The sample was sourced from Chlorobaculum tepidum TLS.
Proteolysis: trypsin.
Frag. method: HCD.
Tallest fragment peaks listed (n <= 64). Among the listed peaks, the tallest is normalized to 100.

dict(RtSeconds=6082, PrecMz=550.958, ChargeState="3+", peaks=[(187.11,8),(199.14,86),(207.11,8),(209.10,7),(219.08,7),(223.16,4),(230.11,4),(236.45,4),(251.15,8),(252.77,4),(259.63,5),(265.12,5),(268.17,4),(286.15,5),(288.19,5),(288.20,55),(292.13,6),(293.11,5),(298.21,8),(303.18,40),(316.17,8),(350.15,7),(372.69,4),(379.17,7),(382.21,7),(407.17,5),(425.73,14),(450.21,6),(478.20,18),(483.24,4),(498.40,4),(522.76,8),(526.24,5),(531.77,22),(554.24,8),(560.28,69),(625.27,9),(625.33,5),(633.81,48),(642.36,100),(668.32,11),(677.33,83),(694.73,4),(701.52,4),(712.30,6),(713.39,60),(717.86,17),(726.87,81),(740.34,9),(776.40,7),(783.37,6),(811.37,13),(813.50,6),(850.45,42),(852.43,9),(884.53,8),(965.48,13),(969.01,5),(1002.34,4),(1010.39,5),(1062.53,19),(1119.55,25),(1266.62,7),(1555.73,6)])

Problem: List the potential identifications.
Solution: VVVSFGPDHAPLEQR - 99%

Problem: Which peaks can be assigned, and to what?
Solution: 303.18 (y2), 642.36 (y5), 713.39 (y6), 850.45 (y7), 425.73 (y7 2+), 965.48 (y8), 483.24 (y8 2+), 1062.53 (y9), 531.77 (y9 2+), 1119.55 (y10), 560.28 (y10 2+), 1266.62 (y11), 633.81 (y11 2+), 677.33 (y12 2+), 726.87 (y13 2+), 776.40 (y14 2+), 199.14 (b2), 298.21 (b3), 286.15 (y2-NH3), 625.33 (y5-NH3), 522.76 (y9-H2O 2+), 668.32 (y12-H2O 2+), 717.86 (y13-H2O 2+), 187.11 (internal-VS), 209.10 (internal-HA), 292.13 (internal-SFG), 350.15 (internal-PDH), 407.17 (internal-GPDH)

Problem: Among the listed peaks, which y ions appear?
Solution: y2, y5, y6, y7, y8, y9, y10, y11, y12, y13 and y14.

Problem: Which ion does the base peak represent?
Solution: m/z 642.36 is due to y5, that is, the last 5 residues (PLEQR), charge 1+.

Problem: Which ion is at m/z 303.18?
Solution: The ion at m/z 303.18 is y2, corresponding to the last 2 residues (QR), charge 1+.